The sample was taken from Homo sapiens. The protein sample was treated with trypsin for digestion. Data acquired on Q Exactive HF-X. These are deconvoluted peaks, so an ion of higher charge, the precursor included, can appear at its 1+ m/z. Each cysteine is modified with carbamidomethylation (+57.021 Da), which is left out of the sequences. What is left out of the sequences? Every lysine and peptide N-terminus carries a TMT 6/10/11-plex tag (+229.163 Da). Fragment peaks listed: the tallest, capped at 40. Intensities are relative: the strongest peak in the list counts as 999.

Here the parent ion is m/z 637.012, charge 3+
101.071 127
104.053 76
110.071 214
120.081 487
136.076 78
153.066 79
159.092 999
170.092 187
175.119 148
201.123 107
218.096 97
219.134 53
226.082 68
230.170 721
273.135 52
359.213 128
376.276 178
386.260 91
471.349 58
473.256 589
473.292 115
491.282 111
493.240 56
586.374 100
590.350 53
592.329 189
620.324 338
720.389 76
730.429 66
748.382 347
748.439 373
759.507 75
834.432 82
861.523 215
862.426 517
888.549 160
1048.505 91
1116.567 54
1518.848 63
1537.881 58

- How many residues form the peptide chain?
  A total of 12 residues.

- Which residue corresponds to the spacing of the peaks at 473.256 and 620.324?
  A difference of 147.068 is observed; it matches phenylalanine (F), residue mass 147.068.

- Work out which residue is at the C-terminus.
  V (valine).

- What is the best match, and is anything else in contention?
  ENFQNWLKDGTV, probability 99%

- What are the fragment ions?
    219.13 y2+
  748.44 y5+
  861.52 y6+
  359.21 b1+
  473.26 b2+
  620.32 b3+
  748.38 b4+
  862.43 b5+
  1048.51 b6+
  1518.85 b8+
  201.12 y2-H2O+
  730.43 y5-H2O+
  592.33 a3+
  720.39 a4+
  834.43 a5+
  471.35 internal LK
  473.29 internal KD
  586.37 internal LKD
  101.07 imm Q
  120.08 imm F
  159.09 imm W
  230.17 whole tag

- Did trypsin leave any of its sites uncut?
  The peptide has 1, after K8.

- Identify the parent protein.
  Transgelin-2 (TAGLN2, P37802), residues 50 to 61.